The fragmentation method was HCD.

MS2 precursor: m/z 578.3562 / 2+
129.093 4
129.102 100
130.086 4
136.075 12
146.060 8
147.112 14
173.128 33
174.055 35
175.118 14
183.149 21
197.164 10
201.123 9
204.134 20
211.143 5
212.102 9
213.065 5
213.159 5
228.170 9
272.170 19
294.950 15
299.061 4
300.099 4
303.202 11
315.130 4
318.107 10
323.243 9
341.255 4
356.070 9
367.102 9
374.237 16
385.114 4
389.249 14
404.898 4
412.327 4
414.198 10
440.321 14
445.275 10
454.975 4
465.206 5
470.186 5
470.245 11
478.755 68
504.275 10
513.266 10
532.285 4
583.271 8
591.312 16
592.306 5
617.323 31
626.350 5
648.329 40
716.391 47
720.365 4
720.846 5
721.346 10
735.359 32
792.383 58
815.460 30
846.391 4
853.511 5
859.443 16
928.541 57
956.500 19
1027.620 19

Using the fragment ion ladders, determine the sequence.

With m/z 578.3562 and charge 2+, the precursor has a neutral mass of 1154.698 Da.

y series, read from the C-terminus, beginning at water plus a proton (19.018):
y1 147.112: +128.094 = K
y2 204.134: +57.022 = G
y3 303.202: +99.068 = V
y4 374.237: +71.035 = A
y5 445.275: +71.038 = A
y7 617.323: +172.048 = a gap, perhaps D + G
y8 716.391: +99.068 = V
y9 815.460: +99.069 = V
y10 928.541: +113.081 = L/I
y11 1027.620: +99.079 = V
Mass difference, last y ion to MH+: 128.09 = K

From the N-terminus, the b series, with one proton (1.007) as its origin:
b2 228.170: +227.163 = a gap, perhaps K + V
b3 341.255: +113.085 = L/I
b4 440.321: +99.066 = V
b ion 853.511: +413.190 = unidentified residues
The whole peptide (MH+ - H2O) lies 284.18 above the last b ion, matching a gap, perhaps K + R

These singly charged ions give only part of the sequence: KVLVV<gap 172.048>AAVGK. L stands for leucine or isoleucine, which have the same mass.

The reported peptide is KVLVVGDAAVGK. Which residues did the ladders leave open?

172.048 = GD (calculated 172.048)
Calculated mass 1154.702 Da; observed 1154.698 Da.

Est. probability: 0.99
Interpreted peaks: 129.10 = y1-H2O | 130.09 = y1-NH3 | 147.11 = y1 | 204.13 = y2 | 211.14 = b2-NH3 | 228.17 = b2 | 303.20 = y3 | 315.13 = int. GDAA | 323.24 = b3-H2O | 341.26 = b3 | 374.24 = y4 | 412.33 = a4 | 440.32 = b4 | 445.28 = y5 | 617.32 = y7 | 716.39 = y8 | 815.46 = y9 | 853.51 = b9 | 928.54 = y10 | 1027.62 = y11